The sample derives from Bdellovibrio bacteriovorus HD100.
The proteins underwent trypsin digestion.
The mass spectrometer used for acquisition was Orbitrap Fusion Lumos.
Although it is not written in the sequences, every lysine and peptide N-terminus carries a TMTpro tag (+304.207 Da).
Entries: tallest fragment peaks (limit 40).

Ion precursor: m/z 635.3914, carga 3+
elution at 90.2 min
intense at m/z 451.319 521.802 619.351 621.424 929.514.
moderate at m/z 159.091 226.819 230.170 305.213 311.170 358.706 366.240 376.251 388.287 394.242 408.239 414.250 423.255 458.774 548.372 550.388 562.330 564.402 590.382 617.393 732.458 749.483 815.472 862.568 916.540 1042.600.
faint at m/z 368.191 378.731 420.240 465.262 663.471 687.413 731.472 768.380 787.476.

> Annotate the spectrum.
[(451.319, "y1"), (564.402, "y2"), (621.424, "y3"), (749.483, "y4"), (862.568, "y5"), (376.251, "b1"), (562.330, "b2"), (619.351, "b3"), (815.472, "b5"), (929.514, "b6"), (1042.600, "b7"), (731.472, "y4-H2O"), (732.458, "y4-NH3"), (787.476, "a5"), (311.170, "internal PVN"), (368.191, "internal GPVN"), (159.091, "Imm-W"), (305.213, "intact tag")]

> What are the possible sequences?
AWGPVNLLQGLK
Est. probability: 0.99

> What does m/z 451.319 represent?
m/z 451.319 represents y1, namely the last residue (K), charge 1+.

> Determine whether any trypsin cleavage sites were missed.
None.

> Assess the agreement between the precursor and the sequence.
The deviation from the calculated m/z of 635.3920 is -0.9 ppm.

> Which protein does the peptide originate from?
Lipoprotein (Bd1594, Q6MMN2), residues 44 to 55.